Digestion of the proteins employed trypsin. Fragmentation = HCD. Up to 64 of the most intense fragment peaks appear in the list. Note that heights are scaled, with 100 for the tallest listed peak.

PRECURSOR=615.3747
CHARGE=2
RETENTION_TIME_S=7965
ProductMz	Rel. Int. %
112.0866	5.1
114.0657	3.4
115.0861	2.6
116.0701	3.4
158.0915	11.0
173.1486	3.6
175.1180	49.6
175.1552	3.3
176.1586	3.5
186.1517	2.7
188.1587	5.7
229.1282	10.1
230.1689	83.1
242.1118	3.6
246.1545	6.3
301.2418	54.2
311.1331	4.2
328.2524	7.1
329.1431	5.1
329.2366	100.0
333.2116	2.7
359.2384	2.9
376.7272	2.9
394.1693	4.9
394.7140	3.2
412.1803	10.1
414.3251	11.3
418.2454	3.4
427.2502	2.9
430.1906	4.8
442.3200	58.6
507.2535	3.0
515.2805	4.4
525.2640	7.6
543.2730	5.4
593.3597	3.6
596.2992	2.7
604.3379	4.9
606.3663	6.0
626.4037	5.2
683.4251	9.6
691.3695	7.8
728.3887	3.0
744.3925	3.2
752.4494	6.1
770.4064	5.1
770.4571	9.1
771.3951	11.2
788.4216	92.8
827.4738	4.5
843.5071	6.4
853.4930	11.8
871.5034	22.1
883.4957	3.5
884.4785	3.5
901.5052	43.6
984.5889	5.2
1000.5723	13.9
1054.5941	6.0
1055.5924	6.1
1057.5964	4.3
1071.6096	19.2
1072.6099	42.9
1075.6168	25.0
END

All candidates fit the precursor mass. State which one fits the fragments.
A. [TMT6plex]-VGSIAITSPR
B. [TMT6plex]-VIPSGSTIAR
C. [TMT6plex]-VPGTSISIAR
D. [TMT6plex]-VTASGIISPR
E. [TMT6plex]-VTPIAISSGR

Answer: B
Matched b and y fragment ions: 3 for A, 15 for B, 7 for C, 3 for D and 3 for E.

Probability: 99%
Annotated peaks: 112.0866 immonium R-NH3; 158.0915 y1-NH3; 175.1180 y1; 229.1282 y2-NH3; 230.1689 cleaved tag; 242.1118 internal PSG; 246.1545 y2; 301.2418 a1; 329.1431 internal PSGS; 329.2366 b1; 359.2384 y3; 394.7140 y8++; 414.3251 a2; 430.1906 internal PSGST; 442.3200 b2; 543.2730 internal PSGSTI; 604.3379 y6; 606.3663 prec-H2O++; 626.4037 b4; 683.4251 b5; 691.3695 y7; 752.4494 b6-H2O; 770.4064 y8-H2O; 770.4571 b6; 771.3951 y8-NH3; 788.4216 y8; 843.5071 a7; 853.4930 b7-H2O; 871.5034 b7; 883.4957 y9-H2O; 884.4785 y9-NH3; 901.5052 y9; 984.5889 b8